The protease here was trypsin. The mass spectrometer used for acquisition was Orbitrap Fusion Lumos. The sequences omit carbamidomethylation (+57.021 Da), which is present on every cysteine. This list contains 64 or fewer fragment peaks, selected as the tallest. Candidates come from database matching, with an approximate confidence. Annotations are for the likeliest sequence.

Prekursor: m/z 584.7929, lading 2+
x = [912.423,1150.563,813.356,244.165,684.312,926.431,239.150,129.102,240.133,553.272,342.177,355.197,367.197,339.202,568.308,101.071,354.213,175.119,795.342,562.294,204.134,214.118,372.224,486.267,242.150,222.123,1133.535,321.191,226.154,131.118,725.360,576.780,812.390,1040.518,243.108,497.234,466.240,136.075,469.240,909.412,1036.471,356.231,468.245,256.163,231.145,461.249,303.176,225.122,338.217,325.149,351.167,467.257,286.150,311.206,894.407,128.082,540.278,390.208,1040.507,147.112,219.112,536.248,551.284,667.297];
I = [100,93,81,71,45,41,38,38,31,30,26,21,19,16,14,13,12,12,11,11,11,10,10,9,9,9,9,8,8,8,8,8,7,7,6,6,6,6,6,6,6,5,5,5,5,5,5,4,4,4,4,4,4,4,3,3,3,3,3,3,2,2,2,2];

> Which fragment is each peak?
  101.071 a1+
  136.075 immonium Y
  175.119 y1+
  239.150 b2-H2O+
  240.133 b2-NH3+
  286.150 y2-NH3+
  303.176 y2+
  338.217 b3-H2O+
  339.202 b3-NH3+
  356.231 b3+
  466.240 y3+
  467.257 b4-H2O+
  468.245 b4-NH3+
  536.248 y4-NH3+
  553.272 y4+
  684.312 y5+
  795.342 y6-H2O+
  813.356 y6+
  894.407 y7-H2O+
  912.423 y7+
  1040.518 y8+

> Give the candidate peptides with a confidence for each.
* QKVEMSYQR (0.99)

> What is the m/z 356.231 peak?
The ion b3+ accounts for m/z 356.231: the first 3 residues (QKV), charge 1+.